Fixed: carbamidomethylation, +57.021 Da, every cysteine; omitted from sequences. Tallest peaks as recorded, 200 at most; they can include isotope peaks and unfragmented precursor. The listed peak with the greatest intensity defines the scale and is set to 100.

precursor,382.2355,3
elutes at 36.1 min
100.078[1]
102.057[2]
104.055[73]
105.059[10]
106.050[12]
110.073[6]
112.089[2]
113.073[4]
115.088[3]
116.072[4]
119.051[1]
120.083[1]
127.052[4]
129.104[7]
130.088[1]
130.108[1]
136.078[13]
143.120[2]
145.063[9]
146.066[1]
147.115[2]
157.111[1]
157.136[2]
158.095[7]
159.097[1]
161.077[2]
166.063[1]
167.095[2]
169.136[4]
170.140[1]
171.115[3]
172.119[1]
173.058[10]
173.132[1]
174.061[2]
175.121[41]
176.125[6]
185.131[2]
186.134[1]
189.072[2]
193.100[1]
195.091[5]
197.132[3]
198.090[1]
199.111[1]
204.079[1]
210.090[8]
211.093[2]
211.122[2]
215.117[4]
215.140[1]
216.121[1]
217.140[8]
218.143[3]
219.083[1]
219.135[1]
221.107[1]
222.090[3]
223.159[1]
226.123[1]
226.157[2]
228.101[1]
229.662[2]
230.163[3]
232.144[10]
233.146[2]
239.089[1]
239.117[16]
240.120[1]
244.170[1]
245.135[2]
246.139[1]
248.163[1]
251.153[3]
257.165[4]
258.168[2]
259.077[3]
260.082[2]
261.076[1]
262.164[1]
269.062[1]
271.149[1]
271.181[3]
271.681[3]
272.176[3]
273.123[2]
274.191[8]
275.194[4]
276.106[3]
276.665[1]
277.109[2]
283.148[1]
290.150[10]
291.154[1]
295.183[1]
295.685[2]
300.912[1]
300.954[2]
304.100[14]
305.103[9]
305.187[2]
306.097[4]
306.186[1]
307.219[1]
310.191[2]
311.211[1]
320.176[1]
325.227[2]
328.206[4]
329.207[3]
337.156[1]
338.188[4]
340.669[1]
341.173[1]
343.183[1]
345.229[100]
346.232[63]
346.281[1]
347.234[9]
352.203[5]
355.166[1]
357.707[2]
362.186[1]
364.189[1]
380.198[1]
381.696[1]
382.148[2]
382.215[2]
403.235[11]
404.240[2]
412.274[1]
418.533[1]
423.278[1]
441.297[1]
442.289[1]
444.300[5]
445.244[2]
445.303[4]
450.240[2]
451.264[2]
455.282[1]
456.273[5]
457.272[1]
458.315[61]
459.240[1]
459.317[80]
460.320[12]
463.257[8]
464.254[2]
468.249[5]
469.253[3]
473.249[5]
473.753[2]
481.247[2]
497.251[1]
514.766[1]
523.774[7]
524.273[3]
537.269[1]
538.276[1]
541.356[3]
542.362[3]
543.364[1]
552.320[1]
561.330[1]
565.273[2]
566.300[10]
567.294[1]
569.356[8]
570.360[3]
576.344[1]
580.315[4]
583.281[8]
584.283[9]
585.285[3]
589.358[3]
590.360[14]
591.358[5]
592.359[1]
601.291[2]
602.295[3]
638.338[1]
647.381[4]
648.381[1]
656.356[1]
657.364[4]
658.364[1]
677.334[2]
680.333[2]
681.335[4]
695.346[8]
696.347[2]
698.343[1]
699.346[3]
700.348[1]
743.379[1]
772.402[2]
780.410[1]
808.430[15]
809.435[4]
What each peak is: y1 147.115; y2 248.163; y3 305.187; y5 463.257; y6 576.344; b2 226.157; b3 325.227; b4 456.273; b5 569.356; y1-18 129.104; y1-17 130.088; y2-17(2+) 116.072; y5-18 445.244; y9-18(2+) 451.264; b3-18 307.219; b5-17(2+) 276.665; immonium M 104.055; immonium M M+1 105.059; y1-18 M+1 130.108; b4 M+1 457.272; b5 M+1 570.360
Top candidate: KPVMLIGTGTK - 0.90
Monoisotopic mass: 1143.6686 Da; Precursor mass error: +14.0 ppm; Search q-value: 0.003; Observed mass: 1143.685 Da; Order taken from the database: K1-P2, G7-T8
Likely interfering peptide: DGMIAVR (2+), giving b2 173.058; y1 175.121; y2 274.191; b3 304.100; y3 345.229; y4 458.315; y5 589.358

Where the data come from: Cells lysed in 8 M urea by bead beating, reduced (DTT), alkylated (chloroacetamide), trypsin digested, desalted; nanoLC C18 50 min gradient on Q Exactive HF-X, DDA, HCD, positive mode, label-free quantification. Sample details: material: bacterial cells; medium: meat simulation medium; time: exponential growth phase. Proteolysis: trypsin. Precursors were fragmented using HCD; instrument: Q Exactive HF-X.